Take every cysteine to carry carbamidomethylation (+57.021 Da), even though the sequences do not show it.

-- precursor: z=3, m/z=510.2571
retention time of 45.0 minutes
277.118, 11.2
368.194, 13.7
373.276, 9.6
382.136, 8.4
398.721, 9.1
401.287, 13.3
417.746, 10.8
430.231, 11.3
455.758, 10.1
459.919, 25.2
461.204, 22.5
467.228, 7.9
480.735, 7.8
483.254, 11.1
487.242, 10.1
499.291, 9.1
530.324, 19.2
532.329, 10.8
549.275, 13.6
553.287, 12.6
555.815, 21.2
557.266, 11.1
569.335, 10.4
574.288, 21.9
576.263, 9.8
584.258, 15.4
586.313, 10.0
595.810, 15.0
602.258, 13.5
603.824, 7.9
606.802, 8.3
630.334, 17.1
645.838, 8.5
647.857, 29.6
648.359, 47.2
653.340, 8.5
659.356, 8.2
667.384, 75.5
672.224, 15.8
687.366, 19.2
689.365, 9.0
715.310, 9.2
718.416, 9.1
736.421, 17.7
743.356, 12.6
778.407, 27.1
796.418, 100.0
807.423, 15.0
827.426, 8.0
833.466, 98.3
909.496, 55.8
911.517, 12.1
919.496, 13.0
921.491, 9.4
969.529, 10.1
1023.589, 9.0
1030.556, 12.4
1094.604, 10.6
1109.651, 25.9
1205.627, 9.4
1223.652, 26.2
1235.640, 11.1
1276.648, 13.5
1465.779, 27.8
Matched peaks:
mz,ion
401.287,y3 +LIR
530.324,y4 +E
667.384,y5 +H
796.418,y6 +E
398.721,y6(2+)
909.496,y7 +I
1109.651,y9 +SL
1223.652,y10 +N
647.857,y11(2+) +A
778.407,y6-H2O
603.824,y10-NH3(2+)
602.258,b6-H2O
Rank 1: SM(ox)ANSLIEHELIR
Chance of being right: 99%
Mods: oxidation on M2
Monoisotopic mass: 1527.7715 Da
Bond coverage: 8 of 12
Measured neutral mass: 1527.749 Da
Residues whose order the peaks leave open: S1-M2, S5-L6, L11-R13

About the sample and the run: The protease here was trypsin. Mass spectrometer used: timsTOF Pro.